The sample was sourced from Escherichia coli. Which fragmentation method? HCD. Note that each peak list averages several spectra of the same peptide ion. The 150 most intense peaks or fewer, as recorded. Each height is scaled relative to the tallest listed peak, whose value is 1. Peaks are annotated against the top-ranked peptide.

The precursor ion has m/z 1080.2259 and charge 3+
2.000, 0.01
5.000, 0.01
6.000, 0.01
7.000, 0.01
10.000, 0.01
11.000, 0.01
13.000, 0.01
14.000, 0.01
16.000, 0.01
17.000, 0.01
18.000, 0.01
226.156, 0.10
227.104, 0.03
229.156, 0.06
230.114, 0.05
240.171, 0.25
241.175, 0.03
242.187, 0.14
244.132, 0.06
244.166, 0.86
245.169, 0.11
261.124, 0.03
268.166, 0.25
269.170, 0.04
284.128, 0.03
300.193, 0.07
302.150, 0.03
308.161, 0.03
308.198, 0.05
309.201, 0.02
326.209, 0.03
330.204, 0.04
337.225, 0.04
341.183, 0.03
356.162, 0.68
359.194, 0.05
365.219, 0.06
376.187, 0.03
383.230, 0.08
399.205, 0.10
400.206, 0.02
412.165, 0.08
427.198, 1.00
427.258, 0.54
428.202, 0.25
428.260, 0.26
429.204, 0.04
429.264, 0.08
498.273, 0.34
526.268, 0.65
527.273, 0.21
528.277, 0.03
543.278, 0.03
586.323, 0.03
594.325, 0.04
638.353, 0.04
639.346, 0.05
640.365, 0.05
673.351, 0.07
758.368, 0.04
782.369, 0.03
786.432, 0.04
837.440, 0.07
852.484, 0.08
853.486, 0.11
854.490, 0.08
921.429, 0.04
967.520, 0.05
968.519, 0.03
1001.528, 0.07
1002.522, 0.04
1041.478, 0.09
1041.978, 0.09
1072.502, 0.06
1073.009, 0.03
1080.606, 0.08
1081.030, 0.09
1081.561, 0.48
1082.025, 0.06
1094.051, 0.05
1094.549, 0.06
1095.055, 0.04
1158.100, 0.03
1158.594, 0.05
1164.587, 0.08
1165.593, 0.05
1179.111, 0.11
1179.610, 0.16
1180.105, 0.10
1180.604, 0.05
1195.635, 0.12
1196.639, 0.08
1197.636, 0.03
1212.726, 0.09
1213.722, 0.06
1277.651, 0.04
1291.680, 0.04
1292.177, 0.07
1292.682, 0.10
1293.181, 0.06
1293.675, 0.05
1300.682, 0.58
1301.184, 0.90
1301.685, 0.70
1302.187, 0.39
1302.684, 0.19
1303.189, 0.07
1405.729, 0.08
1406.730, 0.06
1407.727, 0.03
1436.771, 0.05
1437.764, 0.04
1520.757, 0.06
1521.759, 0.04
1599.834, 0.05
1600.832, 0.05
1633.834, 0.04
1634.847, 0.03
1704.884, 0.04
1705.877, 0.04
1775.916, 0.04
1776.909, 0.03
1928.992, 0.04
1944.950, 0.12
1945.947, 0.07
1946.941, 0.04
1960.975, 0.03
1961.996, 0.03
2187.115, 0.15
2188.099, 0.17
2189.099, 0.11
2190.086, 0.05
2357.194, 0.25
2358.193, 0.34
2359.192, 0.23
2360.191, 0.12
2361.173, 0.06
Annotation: 244.166 y2 +PK | 359.194 y3 +D | 586.323 y5 +NL | 673.351 y6 +S | 786.432 y7 +L | 1001.528 y9 +SQ | 1164.587 y10 +Y | 639.346 y11(2+) +L | 1405.729 y12 +Q | 1520.757 y13 +D | 1633.834 y14 +L | 1704.884 y15 +A | 1775.916 y16 +A | 1960.975 y18 +GQ | 2187.115 y20 +PE | 1094.051 y20(2+) | 1158.100 y21(2+) +K | 1300.682 y24(2+) +ATL | 226.156 y2-H2O | 341.183 y3-H2O | 1291.680 y24-H2O(2+) | 1944.950 b18-NH3 | 284.128 PEG internal | 245.169 y2 isotope | 1002.522 y9 isotope | 1094.549 y20(2+) isotope | 1095.055 y20(2+) 2nd isotope | 1158.594 y21(2+) isotope | 1165.593 y10 isotope | 1292.177 y24-H2O(2+) isotope | 1292.682 y24-H2O(2+) 2nd isotope | 1293.181 y24-H2O(2+) 3rd isotope | 1301.184 y24(2+) isotope | 1301.685 y24(2+) 2nd isotope | 1302.187 y24(2+) 3rd isotope | 1406.730 y12 isotope | 1407.727 y12 2nd isotope | 1521.759 y13 isotope | 1634.847 y14 isotope | 1705.877 y15 isotope | 1776.909 y16 isotope | 1945.947 b18-NH3 isotope | 1946.941 b18-NH3 2nd isotope | 1961.996 y18 isotope | 2188.099 y20 isotope | 2189.099 y20 2nd isotope | 2190.086 y20 3rd isotope
Sequences that fit:
* FTFN[Deamidated]KATLKPEGQAALDQLYSQLSNLDPK [high]
Chemical formula: C146H228N36O47
Monoisotopic mass: 3237.6558 Da
Intensity explained: 38%
Stretches of unproven order: F1-K5, A6-L8, P10-E11, G12-Q13, S21-Q22, N25-L26, P28-K29